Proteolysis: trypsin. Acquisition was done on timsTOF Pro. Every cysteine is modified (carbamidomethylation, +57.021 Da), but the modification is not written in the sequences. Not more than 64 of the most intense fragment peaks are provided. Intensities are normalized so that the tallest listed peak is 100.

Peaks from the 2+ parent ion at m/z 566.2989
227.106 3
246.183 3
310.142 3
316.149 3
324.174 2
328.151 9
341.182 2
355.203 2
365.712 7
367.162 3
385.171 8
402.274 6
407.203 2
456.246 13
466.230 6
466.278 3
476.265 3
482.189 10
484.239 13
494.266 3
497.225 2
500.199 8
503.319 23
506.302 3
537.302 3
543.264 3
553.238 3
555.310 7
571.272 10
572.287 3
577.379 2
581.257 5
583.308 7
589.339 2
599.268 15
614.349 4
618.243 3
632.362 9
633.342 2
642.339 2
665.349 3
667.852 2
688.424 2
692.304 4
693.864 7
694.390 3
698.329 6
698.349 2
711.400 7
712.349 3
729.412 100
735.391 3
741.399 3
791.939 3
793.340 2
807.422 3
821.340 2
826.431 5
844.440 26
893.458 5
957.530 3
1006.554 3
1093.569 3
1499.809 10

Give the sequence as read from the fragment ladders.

The neutral mass calculated from the precursor m/z 566.2989 and charge 2+ is 1130.583 Da.

y fragments, read from the C-terminus, starting with one water and one proton (19.018):
y2 246.183: +227.165 = maybe K + V; order not shown
y(n) 402.274: +156.091 = maybe R, or G + V; order not shown
y(n) 503.319: +101.045 = T
y(n) 632.362: +129.043 = E
y(n) 729.412: +97.050 = P
y(n) 844.440: +115.028 = D
y(n) 957.530: +113.090 = L/I
Step from the last y ion to MH+: 174.06 = a gap consistent with S + S

From these steps alone: <174.06>LDPET<156.091><227.165>. L is written for L/I.

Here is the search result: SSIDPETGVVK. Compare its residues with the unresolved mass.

The gap of 174.06 is SS, calculated 174.064.
The gap of 156.091 is GV, calculated 156.090.
The gap of 227.165 is VK, calculated 227.163.
The peptide's calculated mass is 1130.582 Da.

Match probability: 99%
Fragment annotation: y2 at 246.183; y4 at 402.274; y5 at 503.319; y6 at 632.362; y7 at 729.412; y8 at 844.440; y9 at 957.530; y6-H2O at 614.349; y7-H2O at 711.400; y8-H2O at 826.431; b4-H2O at 385.171; internal PET-H2O at 310.142; internal SID at 316.149; internal PET at 328.151; internal PETGV at 484.239; internal PETGVV at 583.308